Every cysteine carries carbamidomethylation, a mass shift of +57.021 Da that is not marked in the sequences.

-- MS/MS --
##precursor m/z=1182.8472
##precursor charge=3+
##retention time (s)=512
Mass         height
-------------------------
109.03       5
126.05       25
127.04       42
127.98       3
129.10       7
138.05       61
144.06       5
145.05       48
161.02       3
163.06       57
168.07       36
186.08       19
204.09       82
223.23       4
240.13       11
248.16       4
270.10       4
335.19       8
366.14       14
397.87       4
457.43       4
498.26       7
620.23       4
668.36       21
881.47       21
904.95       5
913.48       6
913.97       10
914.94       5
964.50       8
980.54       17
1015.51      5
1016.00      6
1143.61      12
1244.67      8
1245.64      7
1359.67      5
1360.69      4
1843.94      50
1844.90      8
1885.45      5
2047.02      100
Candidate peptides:
1) EKLN[Glycan:HexNAc2Hex8]DTYVNVGLYSTK [high]
Mods: an N-glycan of composition HexNAc2Hex8 on N4
Calculated monoisotopic mass: 3545.5177 Da
Precursor error: +0.6 ppm
Matched intensity: 64%
Bond coverage: 9 of 15
Residues the ladder does not order: E1-N4, N9-V10, G11-L12, T15-K16
Peak labels: 129.10: y1-H2O | 138.05: HexNAc fragment | 144.06: HexNAc fragment | 168.07: HexNAc-2H2O | 186.08: HexNAc-H2O | 204.09: HexNAc | 240.13: b2-H2O | 248.16: y2 | 335.19: y3 | 366.14: HexHexNAc | 498.26: y4 | 668.36: y6 | 881.47: y8 | 980.54: y9 | 1143.61: y10 | 1244.67: y11 | 1359.67: y12 | 1843.94: Y0 | 2047.02: Y1

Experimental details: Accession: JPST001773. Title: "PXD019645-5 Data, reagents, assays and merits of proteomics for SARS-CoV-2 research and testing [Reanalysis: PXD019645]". The digestion used trypsin. Measurements were performed with Orbitrap Fusion Lumos as the instrument.